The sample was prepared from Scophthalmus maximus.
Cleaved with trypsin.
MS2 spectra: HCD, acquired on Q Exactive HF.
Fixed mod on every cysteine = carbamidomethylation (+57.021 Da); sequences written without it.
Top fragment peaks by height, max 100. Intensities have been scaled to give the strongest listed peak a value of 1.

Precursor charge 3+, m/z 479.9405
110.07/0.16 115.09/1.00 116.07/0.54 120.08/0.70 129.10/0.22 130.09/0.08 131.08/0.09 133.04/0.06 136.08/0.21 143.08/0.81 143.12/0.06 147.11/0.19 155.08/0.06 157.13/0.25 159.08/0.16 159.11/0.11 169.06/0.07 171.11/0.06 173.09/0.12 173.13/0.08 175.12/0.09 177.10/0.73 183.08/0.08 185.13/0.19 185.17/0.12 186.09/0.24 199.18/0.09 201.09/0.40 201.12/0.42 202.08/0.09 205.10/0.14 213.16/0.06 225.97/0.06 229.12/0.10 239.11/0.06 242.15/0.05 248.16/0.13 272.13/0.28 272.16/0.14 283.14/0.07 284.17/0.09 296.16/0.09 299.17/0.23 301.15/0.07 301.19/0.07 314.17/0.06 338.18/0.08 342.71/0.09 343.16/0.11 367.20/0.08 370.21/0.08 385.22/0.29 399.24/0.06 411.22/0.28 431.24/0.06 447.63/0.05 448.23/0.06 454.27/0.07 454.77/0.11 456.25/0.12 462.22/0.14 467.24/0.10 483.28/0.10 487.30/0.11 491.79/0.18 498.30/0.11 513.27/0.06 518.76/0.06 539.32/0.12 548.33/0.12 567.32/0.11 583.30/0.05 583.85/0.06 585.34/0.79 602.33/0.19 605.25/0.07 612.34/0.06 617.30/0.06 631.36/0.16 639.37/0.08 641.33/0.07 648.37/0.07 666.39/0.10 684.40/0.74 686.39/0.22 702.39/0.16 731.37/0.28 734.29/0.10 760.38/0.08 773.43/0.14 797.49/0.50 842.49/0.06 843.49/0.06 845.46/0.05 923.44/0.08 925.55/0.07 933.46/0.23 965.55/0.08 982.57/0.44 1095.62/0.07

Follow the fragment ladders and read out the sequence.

The precursor has m/z 479.9405 and charge 3+, which gives a neutral mass of 1436.800 Da.

Here is the y series, read from the C-terminus and starting from water plus a proton (19.018):
y1 147.11: +128.09 = K
y2 248.16: +101.05 = T
y3 385.22: +137.06 = H
y4 498.30: +113.08 = L/I
y5 585.34: +87.04 = S
y6 684.40: +99.06 = V
y7 797.49: +113.09 = L/I
y8 925.55: +128.06 = Q
y9 982.57: +57.02 = G
Gap between the last y ion and the whole peptide (MH+): 455.24 = a gap that this step does not resolve

With a proton (1.007) as the starting point, the b ladder from the N-terminus reads:
b2 143.08: +142.07 = possibly A + A
b3 272.13: +129.05 = E
b4 343.16: +71.03 = A
b5 456.25: +113.09 = L/I
b6 513.27: +57.02 = G
b7 641.33: +128.06 = Q

So far the sequence reads [gap 142.07]EALGQLVSLHTK, with masses in place of the unread parts. Each L may be isoleucine.

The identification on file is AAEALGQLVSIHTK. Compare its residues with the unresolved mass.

Gap 142.07 -> AA (142.074)
Its calculated mass is 1436.799 Da, and the precursor gives 1436.800.

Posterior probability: 0.99
Interpreted peaks: 115.09 [a2]; 143.08 [b2]; 585.34 [y5]; 684.40 [y6]; 116.07 [y2-NH3++]; 797.49 [y7]; 982.57 [y9]; 201.12 [internal SI]; 201.09 [internal AE]; 385.22 [y3]; 272.13 [b3]; 157.13 [internal AL-CO]; 186.09 [internal GQ]; 299.17 [internal LGQ]; 129.10 [y1-H2O]; 185.13 [internal AL]; 147.11 [y1]; 491.79 [y9++]; 110.07 [imm H]; 248.16 [y2]; 539.32 [y10-H2O++]; 548.33 [y10++]; 173.09 [internal AE-CO]; 185.17 [internal LV-CO]; 456.25 [b5]; 454.77 [y8-NH3++]; 567.32 [y5-H2O]; 343.16 [b4]; 498.30 [y4]; 666.39 [y6-H2O]; 483.28 [y9-NH3++]; 342.71 [y6++]; 296.16 [internal EAL-H2O]; 183.08 [internal AE-H2O]; 367.20 [y3-H2O]; 370.21 [internal ALGQ]; 639.37 [y12-H2O++]; 130.09 [y1-NH3]; 965.55 [y9-NH3]; 338.18 [internal SIH]; 173.13 [internal SI-CO]; 648.37 [y12++]; 925.55 [y8]; 454.27 [y8-H2O++]; 641.33 [b7]; 143.12 [internal LG-CO]; 213.16 [internal LV]; 399.24 [y7++]; 171.11 [internal LG]; 239.11 [internal HT]; 314.17 [internal EAL]; 513.27 [b6]; 583.85 [y11++]; 242.15 [internal QL]
Apparently also in the isolation window: GFNSVCAASIFHK/3 at m/z 479.90, with 205.10 [b2]; 284.17 [y2]; 431.24 [y3]; 631.36 [y5]; 773.43 [y7]; 933.46 [y8]